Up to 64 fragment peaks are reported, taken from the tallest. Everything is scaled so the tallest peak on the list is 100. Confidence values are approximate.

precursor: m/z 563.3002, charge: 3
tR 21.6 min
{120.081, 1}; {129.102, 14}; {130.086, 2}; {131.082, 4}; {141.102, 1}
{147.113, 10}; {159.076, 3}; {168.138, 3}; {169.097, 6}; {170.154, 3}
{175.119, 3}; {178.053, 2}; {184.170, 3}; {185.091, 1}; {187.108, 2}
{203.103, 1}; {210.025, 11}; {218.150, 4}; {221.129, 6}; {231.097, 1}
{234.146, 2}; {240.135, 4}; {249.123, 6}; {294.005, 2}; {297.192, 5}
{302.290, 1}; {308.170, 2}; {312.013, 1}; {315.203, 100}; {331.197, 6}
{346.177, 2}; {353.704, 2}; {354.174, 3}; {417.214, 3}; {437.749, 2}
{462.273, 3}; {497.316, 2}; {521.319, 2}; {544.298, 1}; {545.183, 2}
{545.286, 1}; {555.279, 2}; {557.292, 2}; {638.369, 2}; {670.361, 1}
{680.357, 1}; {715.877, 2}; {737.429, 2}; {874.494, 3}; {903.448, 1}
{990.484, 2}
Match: EKANGNTVHVGIHPSK
Confidence: firm, 99%
Modifications: none
Elemental formula: C72H118N24O23
Calculated mass: 1686.8802 Da
Error: -0.8 ppm
Bond coverage: 8 of 15
Protein match: 50S ribosomal protein L24, chloroplastic (Esi_0091_0005, D7G8N0)
Position in protein: 113-128
Neutral mass: 1686.879 Da
Residues the ladder does not order: E1-K2, N4-V8, G11-H13
Fragment assignments: 147.113 is y(1); 234.146 is y(2); 331.197 is y(3); 638.369 is y(6); 737.429 is y(7); 874.494 is y(8); 437.749 is y(8)^2; 680.357 is y(13)^2; 715.877 is y(14)^2; 129.102 is y(1)-18; 130.086 is y(1)-17; 240.135 is b(2)-18; 545.286 is b(11)-18^2; 557.292 is precursor-18^3

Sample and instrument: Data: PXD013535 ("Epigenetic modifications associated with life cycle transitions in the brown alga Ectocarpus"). Sampled organism(s): Ectocarpus siliculosus. Conditions of this sample: strain: Ec32; material: histones from isolated nuclei; extract: acid-extracted histones, SDS-PAGE gel band, protease digest. Digestion of the proteins employed trypsin. Instrument and fragmentation method: Q Exactive HF-X, HCD.